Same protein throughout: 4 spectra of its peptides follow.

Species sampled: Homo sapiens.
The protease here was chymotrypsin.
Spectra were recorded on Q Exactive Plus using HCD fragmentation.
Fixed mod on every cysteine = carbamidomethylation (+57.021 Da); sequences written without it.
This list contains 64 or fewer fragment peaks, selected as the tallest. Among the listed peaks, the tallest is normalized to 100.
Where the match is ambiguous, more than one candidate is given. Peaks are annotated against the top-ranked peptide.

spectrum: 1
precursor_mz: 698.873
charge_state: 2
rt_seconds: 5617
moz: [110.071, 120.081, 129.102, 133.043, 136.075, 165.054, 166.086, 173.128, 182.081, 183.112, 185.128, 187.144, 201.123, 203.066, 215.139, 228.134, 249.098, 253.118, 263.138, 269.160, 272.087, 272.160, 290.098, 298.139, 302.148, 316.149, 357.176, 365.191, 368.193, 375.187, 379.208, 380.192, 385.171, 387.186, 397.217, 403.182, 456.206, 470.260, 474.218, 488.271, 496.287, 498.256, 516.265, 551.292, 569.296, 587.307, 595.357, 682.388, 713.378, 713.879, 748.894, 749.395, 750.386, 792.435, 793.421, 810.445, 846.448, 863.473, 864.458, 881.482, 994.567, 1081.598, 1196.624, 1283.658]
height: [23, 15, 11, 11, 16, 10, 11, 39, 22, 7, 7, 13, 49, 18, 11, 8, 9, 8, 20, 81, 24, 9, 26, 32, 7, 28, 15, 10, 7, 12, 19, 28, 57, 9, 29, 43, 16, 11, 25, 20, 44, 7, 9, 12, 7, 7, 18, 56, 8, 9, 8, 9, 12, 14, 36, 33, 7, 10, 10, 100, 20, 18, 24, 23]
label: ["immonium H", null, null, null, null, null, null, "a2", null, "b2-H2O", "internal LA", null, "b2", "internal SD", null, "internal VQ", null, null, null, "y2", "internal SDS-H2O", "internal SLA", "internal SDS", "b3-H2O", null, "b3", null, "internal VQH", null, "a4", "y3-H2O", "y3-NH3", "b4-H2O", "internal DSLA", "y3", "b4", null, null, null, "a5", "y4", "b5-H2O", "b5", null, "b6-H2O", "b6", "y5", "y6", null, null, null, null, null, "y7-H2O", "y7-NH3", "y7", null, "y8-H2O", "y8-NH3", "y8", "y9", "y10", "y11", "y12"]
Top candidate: ISDSLAQSVVQHL
P(correct): 99%
Next best: n/a

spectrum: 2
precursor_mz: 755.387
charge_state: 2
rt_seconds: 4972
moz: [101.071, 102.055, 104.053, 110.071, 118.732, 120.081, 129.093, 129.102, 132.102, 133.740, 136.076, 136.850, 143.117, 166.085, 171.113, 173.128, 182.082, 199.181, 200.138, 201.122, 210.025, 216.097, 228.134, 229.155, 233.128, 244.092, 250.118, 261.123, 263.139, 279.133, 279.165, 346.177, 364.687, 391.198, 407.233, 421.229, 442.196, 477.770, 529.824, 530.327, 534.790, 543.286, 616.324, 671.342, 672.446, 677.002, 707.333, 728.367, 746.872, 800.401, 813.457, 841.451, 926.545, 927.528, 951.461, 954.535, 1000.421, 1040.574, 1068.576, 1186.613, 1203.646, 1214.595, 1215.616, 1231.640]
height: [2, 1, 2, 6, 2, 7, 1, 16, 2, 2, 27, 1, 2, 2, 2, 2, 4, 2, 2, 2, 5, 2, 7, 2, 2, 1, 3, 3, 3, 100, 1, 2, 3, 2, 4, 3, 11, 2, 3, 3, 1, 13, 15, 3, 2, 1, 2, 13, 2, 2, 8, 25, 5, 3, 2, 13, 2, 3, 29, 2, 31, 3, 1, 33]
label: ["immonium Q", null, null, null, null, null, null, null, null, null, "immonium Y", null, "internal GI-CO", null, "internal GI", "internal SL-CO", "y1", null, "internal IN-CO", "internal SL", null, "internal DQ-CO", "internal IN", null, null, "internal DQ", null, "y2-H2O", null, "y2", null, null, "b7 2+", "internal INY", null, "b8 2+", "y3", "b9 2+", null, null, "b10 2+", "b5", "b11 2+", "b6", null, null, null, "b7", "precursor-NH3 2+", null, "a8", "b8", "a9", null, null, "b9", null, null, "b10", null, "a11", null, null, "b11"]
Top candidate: RSLADQGIINYPY
P(correct): 99%
Next best: n/a

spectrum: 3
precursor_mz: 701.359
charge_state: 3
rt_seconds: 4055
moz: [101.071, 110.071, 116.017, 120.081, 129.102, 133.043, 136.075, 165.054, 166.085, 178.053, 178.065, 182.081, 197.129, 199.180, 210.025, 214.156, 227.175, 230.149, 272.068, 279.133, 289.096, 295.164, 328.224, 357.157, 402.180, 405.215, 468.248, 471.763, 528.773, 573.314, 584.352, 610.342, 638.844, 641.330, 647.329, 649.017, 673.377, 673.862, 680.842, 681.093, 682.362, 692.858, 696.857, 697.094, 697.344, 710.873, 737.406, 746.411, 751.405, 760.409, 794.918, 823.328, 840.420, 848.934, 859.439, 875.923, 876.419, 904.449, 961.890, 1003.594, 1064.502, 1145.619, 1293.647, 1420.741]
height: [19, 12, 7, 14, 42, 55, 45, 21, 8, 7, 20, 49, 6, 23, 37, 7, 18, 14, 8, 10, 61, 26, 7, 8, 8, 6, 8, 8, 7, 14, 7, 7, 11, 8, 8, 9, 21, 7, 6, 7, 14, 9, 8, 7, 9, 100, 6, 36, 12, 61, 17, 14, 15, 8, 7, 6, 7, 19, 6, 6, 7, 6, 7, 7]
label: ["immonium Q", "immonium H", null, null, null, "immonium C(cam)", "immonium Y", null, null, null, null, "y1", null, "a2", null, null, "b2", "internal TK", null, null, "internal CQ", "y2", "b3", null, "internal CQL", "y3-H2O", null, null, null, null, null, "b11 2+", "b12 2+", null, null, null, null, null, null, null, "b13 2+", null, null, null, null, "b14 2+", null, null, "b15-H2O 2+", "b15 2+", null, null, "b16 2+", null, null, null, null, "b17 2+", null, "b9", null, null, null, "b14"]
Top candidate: LLTKPAHIESEGSGVCQLY
P(correct): 99%
Next best: n/a

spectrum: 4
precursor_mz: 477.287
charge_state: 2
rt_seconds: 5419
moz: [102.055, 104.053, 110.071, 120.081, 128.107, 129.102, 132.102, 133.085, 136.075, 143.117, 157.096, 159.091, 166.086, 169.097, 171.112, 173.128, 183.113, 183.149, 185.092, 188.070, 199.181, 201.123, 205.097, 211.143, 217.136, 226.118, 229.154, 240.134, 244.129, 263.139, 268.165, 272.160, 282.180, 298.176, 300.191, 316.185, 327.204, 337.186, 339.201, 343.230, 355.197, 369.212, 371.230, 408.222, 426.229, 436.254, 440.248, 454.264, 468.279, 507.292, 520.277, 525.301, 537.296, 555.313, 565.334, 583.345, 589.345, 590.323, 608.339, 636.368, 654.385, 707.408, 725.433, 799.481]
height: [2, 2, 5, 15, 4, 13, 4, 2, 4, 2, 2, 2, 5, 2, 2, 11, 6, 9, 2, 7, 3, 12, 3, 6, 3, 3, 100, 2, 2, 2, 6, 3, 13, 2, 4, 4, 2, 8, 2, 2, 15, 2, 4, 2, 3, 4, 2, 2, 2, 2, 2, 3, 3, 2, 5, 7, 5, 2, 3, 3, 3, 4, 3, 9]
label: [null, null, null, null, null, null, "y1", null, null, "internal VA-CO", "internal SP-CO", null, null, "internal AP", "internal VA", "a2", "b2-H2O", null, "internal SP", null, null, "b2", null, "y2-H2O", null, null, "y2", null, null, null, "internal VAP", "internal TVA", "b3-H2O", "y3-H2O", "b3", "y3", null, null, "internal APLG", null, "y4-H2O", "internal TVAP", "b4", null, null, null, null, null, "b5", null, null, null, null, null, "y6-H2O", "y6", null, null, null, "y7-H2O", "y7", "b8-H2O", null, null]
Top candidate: VTVAPLGSPL
P(correct): 99%
Next best: n/a

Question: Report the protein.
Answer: von Willebrand factor A domain-containing protein 8 (VWA8, A3KMH1).